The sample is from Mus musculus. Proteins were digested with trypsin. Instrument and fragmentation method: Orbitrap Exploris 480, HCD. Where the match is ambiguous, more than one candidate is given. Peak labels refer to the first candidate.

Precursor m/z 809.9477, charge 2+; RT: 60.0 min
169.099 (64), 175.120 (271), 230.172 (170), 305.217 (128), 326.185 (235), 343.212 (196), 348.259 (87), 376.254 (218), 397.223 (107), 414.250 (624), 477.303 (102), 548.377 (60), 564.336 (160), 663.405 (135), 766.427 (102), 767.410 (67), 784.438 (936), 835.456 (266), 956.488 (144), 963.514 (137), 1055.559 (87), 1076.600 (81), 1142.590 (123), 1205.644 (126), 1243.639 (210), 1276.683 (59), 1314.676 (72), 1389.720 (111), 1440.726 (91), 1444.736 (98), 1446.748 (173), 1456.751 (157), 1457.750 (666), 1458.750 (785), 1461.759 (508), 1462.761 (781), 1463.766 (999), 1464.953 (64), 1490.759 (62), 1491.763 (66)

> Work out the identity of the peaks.
- 175.120: y(1)
- 343.212: y(3)
- 414.250: y(4)
- 784.438: y(7)
- 956.488: y(9)
- 1055.559: y(10)
- 1142.590: y(11)
- 1243.639: y(12)
- 376.254: b(1)
- 477.303: b(2)
- 564.336: b(3)
- 663.405: b(4)
- 835.456: b(6)
- 963.514: b(7)
- 1076.600: b(8)
- 1205.644: b(9)
- 1276.683: b(10)
- 326.185: y(3)-17
- 397.223: y(4)-17
- 766.427: y(7)-18
- 767.410: y(7)-17
- 348.259: a(1)
- 169.099: int(AP)
- 305.217: cleaved tag

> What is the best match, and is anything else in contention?
[+304.2071]-ATSVGDQLEAPAR [0.99]

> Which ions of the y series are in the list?
y1, y3, y4, y7, y9, y10, y11 and y12.

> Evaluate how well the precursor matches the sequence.
The error is +10.0 ppm relative to the theoretical m/z of 809.9396.

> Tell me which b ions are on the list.
b1, b2, b3, b4, b6, b7, b8, b9 and b10.